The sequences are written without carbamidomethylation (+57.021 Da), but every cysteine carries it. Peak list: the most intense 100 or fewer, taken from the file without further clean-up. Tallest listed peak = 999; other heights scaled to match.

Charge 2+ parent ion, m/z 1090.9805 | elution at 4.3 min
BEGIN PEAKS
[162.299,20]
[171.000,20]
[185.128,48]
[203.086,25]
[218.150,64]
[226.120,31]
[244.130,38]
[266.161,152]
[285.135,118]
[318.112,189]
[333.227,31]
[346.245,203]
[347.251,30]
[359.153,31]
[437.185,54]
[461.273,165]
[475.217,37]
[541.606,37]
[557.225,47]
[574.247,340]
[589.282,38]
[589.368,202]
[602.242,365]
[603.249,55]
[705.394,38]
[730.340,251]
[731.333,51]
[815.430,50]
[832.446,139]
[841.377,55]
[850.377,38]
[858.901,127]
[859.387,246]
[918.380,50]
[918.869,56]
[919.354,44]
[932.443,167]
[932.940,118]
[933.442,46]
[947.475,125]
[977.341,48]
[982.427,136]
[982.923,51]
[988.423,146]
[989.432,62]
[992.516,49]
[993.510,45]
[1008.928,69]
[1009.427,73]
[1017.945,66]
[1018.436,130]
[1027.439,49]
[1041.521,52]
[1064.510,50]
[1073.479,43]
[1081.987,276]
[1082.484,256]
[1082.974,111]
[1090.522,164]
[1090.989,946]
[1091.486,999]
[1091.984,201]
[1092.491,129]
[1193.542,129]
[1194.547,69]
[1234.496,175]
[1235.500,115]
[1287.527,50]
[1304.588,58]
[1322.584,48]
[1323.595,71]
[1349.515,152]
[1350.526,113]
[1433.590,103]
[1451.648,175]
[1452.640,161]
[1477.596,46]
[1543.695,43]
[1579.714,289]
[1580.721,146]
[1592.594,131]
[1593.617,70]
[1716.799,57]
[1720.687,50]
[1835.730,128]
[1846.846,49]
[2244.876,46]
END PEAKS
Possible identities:
1. MADFHKEEMDDQDKDKAK, secure
Mods: none | Monoisotopic mass: 2179.9514 Da | Error: -2.3 ppm | Share of listed intensity explained: 85% | Protein: Thyroid hormone receptor-associated protein 3 (THRAP3, Q9Y2W1) | Order not fixed by the main ion series: M1-A2, M9-D10
Marked peaks:
* 203.086 = b2
* 218.150 = y2
* 244.130 = internal DK
* 266.161 = internal HK
* 285.135 = internal FH
* 318.112 = b3
* 346.245 = y3
* 347.251 = y3 13C
* 461.273 = y4
* 574.247 = a5
* 589.368 = y5
* 602.242 = b5
* 603.249 = b5 13C
* 730.340 = b6
* 815.430 = y7-17
* 832.446 = y7
* 841.377 = b7-18
* 850.377 = y14-17(2+)
* 858.901 = y14(2+)
* 859.387 = b7
* 918.380 = b15(2+)
* 932.443 = y15(2+)
* 932.940 = y15(2+) 13C
* 933.442 = y15(2+) 13C2
* 947.475 = y8
* 982.427 = b16(2+)
* 982.923 = b16(2+) 13C
* 988.423 = b8
* 989.432 = b8 13C
* 1008.928 = b17-18(2+)
* 1009.427 = b17-18(2+) 13C
* 1017.945 = b17(2+)
* 1081.987 = prec-18(2+)
* 1082.484 = prec-18(2+) 13C
* 1090.989 = prec(2+)
* 1091.486 = prec(2+) 13C
* 1091.984 = prec(2+) 13C2
* 1092.491 = prec(2+) 13C3
* 1193.542 = y10
* 1194.547 = y10 13C
* 1234.496 = b10
* 1235.500 = b10 13C
* 1304.588 = y11-18
* 1322.584 = y11
* 1323.595 = y11 13C
* 1349.515 = b11
* 1350.526 = b11 13C
* 1451.648 = y12
* 1452.640 = y12 13C
* 1477.596 = b12
* 1579.714 = y13
* 1580.721 = y13 13C
* 1592.594 = b13
* 1716.799 = y14
* 1720.687 = b14
* 1835.730 = b15
* 1846.846 = y15-17

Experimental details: Species: Homo sapiens. Conditions of this sample: material: cultured colon cancer cells; method: Q Exactive LC-MS/MS. Enzyme used for proteolysis: trypsin. Fragment ions were generated by HCD.